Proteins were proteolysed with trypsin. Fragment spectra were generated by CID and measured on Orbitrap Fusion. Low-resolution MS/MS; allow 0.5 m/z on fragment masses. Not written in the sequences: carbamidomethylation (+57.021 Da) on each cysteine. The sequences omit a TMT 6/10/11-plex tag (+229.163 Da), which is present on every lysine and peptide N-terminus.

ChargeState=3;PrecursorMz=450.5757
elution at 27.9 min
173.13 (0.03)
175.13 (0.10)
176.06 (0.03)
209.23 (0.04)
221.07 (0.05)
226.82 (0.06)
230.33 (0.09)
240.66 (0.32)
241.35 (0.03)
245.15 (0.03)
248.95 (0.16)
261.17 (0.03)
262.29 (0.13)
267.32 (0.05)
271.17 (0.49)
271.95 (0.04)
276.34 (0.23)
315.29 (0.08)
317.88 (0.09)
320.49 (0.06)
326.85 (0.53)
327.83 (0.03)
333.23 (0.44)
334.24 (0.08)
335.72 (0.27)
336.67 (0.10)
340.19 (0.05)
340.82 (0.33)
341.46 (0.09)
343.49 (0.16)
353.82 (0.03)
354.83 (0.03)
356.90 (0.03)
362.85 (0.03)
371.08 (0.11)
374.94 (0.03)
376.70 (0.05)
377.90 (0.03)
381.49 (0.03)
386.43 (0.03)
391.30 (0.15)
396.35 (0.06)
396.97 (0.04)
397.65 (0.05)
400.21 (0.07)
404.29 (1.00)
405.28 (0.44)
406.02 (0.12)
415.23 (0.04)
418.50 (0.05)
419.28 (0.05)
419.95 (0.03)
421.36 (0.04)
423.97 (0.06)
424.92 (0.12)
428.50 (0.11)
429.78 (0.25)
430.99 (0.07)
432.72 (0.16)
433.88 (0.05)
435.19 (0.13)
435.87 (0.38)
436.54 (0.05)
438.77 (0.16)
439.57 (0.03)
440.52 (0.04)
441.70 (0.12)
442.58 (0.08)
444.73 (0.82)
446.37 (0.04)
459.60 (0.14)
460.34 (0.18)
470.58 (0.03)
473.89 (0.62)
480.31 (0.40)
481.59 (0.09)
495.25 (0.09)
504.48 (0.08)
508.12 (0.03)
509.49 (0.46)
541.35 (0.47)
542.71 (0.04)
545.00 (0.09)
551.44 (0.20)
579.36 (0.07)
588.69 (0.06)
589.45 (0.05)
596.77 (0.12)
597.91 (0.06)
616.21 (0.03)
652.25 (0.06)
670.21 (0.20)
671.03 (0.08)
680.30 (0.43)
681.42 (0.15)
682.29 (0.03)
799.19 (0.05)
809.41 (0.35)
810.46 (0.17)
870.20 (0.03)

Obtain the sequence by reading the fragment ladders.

Precursor neutral mass is 1348.705 Da (m/z 450.5757, charge state 3+).

Stepping through the y ions from the C-terminus, beginning from water plus a proton (19.018):
y1 175.13: +156.11 = R
y2 262.29: +87.16 = S
y3 333.23: +70.94 = A
y4 404.29: +71.06 = A
y5 541.35: +137.06 = H
y6 670.21: +128.86 = E
Difference between MH+ and the last y ion: 679.50 = a gap, not read here

b series, N-terminal end first, starting from the mass of a proton (1.007):
b2 480.31: +479.30 = perhaps H + L/I, or S + Y, after taking off the terminal +229.16 (order unknown)
b3 551.44: +71.13 = A
b4 680.30: +128.86 = E
b5 809.41: +129.11 = E

Combined: [479.30 Da]AEEHAASR. These steps give only the mass of each gap.

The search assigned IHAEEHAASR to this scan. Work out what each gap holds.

479.30 Da is [+229.1629]-IH, whose residues add up to 479.306.
Its calculated mass is 1348.705 Da, and the precursor gives 1348.705.

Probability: 99%
Marked peaks:
| m/z | ion |
|---|---|
| 404.29 | y4 |
| 444.73 | parent-H2O(3+) |
| 473.89 | b6(2+) |
| 271.17 | y5(2+) |
| 541.35 | y5 |
| 509.49 | b7(2+) |
| 333.23 | y3 |
| 680.30 | b4 |
| 480.31 | b2 |
| 435.87 | y8(2+) |
| 809.41 | b5 |
| 340.82 | b4(2+) |
| 240.66 | b2(2+) |
| 335.72 | y6(2+) |
| 276.34 | b3(2+) |
| 551.44 | b3 |
| 670.21 | y6 |
| 810.46 | b5 13C |
| 681.42 | b4 13C |
| 262.29 | y2 |
| 175.13 | y1 |
| 545.00 | b8(2+) |
| 315.29 | a1 or y3-H2O |
| 671.03 | y6 13C |